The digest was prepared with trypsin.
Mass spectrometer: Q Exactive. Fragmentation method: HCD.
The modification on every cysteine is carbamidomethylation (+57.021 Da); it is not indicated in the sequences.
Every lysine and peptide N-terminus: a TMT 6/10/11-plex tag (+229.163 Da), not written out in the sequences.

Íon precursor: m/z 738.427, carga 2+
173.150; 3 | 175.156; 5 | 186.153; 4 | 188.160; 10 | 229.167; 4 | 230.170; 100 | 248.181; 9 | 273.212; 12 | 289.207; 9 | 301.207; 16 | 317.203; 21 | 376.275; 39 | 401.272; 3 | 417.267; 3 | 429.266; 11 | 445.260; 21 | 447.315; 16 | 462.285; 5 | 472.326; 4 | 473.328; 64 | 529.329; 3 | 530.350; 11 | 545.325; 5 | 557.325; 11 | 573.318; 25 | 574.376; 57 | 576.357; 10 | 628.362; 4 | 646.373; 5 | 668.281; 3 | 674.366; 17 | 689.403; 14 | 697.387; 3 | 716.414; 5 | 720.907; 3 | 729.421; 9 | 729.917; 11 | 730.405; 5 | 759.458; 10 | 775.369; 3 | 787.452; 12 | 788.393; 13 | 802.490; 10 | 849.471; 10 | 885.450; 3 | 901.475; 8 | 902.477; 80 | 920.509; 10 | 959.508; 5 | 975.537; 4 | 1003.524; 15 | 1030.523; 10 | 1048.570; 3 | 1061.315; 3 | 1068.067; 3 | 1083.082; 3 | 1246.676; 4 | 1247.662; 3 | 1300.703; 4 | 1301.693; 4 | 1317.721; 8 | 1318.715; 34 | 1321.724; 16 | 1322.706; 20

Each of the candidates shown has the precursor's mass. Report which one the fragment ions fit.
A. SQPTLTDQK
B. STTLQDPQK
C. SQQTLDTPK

Answer: C (SQQTLDTPK). b and y ions that find a matching peak: 3 for A, 3 for B and 12 for C.

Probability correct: 99%
Identified fragments: 230.170 [cleaved tag] | 289.207 [a1+] | 317.203 [b1+] | 376.275 [y1+] | 417.267 [a2+] | 445.260 [b2+] | 473.328 [y2+] | 545.325 [a3+] | 573.318 [b3+] | 574.376 [y3+] | 646.373 [a4+] | 674.366 [b4+] | 689.403 [y4+] | 729.421 [p-H2O++] | 729.917 [p-NH3++] | 759.458 [a5+] | 787.452 [b5+] | 802.490 [y5+] | 885.450 [b6-NH3+] | 902.477 [b6+] | 1003.524 [b7+]
Apparently also in the isolation window: AQQACIEAK/2 at m/z 738.91, with 429.266 [b2+] | 447.315 [y2+] | 557.325 [b3+] | 576.357 [y3+] | 628.362 [b4+] | 788.393 [b5+] | 849.471 [y5+] | 901.475 [b6+] | 920.509 [y6+] | 1030.523 [b7+] | 1048.570 [y7+]